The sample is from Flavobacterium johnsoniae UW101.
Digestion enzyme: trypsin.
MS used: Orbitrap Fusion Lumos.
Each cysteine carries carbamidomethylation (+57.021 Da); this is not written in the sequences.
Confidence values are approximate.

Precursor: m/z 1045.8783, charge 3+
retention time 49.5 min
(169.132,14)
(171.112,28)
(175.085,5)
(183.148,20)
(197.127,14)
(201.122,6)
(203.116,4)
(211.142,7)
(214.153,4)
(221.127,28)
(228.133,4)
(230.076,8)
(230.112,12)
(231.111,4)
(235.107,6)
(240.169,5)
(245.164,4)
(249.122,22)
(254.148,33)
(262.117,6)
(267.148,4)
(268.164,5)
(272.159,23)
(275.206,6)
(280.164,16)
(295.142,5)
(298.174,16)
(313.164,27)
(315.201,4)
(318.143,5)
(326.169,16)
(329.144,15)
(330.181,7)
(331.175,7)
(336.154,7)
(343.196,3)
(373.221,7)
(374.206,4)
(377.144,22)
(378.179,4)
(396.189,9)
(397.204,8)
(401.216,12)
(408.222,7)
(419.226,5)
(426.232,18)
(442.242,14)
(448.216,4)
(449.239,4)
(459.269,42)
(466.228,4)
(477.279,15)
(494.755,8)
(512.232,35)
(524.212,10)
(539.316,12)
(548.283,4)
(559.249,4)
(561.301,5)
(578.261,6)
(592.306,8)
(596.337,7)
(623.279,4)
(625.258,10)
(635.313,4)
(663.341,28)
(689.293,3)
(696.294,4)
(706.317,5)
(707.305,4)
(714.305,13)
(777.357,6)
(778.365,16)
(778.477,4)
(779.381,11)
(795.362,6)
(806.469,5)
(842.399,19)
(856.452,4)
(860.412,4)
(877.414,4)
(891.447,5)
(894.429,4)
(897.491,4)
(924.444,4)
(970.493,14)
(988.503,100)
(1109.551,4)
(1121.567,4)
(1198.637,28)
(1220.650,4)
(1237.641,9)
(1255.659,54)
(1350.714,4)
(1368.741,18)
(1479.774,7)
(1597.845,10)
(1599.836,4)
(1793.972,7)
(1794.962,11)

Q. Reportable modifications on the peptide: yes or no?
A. Yes, oxidation on W26.

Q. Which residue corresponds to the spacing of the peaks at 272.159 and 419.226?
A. The gap is 147.067, which matches phenylalanine (F), residue mass 147.068.

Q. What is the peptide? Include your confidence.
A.
#1 AVTFFNDVLSFTPVTQLGPIPLDADW[Oxidation]KK: 90%

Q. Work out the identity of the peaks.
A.
169.132 int PV-CO
171.112 b(2)
183.148 int PI-CO
197.127 int PV
201.122 int VT
211.142 int PI
221.127 int TF-CO
230.076 int ND
230.112 int TQ
231.111 int TF-H2O
235.107 int SF
249.122 int TF
254.148 b(3)-H2O
262.117 int FN
267.148 int FF-CO
268.164 int LGP
272.159 b(3)
275.206 y(2)
280.164 int TPV-H2O
295.142 int FF
298.174 int TPV
318.143 int SFT-H2O
326.169 int PLD
329.144 int NDV
331.175 int W[Oxidation]K
336.154 int SFT
343.196 int TQL
377.144 int FND
378.179 int TFF-H2O
396.189 int TFF
397.204 int PLDA
401.216 b(4)-H2O
419.226 b(4)
426.232 int PVTQ
449.239 int LSFT
459.269 y(3)-H2O
477.279 y(3)
494.755 y(8)^2
512.232 int PLDAD
524.212 int FFND
539.316 int PVTQL
548.283 b(5)-H2O
592.306 y(4)
596.337 int PVTQLG
663.341 y(5)
714.305 int PLDADW[Oxidation]
777.357 b(7)-H2O
778.365 y(6)
795.362 b(7)
891.447 y(7)
894.429 b(8)
897.491 y(16)^2
970.493 y(8)-H2O
988.503 y(8)
1198.637 y(10)
1237.641 y(11)-H2O
1255.659 y(11)
1368.741 y(12)
1479.774 y(13)-NH3
1597.845 y(14)
1793.972 y(16)
1794.962 y(16) iso1

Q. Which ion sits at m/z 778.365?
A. Ion y(6) is the peak at m/z 778.365: the last 6 residues (DADWKK), charge 1+.

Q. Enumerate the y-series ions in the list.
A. y2, y3, y4, y5, y6, y7, y8, y10, y11, y12, y14 and y16.